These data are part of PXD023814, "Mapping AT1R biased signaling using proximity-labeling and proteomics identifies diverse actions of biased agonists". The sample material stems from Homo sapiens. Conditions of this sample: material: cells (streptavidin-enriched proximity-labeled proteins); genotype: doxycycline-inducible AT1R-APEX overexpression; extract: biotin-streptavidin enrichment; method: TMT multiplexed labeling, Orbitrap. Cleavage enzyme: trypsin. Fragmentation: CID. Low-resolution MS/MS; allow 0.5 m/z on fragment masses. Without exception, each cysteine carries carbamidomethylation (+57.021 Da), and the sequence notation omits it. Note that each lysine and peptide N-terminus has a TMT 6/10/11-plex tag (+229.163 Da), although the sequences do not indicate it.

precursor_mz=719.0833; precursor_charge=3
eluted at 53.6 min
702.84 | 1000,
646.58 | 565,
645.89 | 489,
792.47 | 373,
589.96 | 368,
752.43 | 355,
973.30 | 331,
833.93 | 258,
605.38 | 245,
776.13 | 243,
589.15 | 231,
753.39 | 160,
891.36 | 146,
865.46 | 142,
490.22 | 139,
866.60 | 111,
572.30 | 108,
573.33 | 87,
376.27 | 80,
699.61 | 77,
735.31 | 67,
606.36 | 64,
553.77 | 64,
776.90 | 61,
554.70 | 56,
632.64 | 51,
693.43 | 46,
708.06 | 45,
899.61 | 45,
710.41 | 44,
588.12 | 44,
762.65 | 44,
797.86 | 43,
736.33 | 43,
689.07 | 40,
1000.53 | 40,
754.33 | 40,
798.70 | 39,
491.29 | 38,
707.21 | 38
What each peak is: {"376.27": "y1 +K", "490.22": "y2 +N", "605.38": "y3 +D", "752.43": "y4 +F", "865.46": "y5 +I", "589.96": "y8(2+) +EAL", "710.41": "y10(2+) +IQ", "899.61": "y13(2+) +HQL", "553.77": "b7(2+)", "645.89": "b9(2+) +AL", "702.84": "b10(2+) +I", "776.13": "b11(2+) +F", "833.93": "b12(2+) +D", "693.43": "b10-18(2+)", "491.29": "y2 isotope", "753.39": "y4 isotope"}
Best candidate: QHQLIQEALIFDNK, firm
Error: +3.6 ppm; Backbone bonds with an ion: 9 of 13; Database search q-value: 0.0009; From protein: Alpha-actinin-4 (ACTN4, O43707); Position in protein: 710-723; Measured neutral mass: 2154.228 Da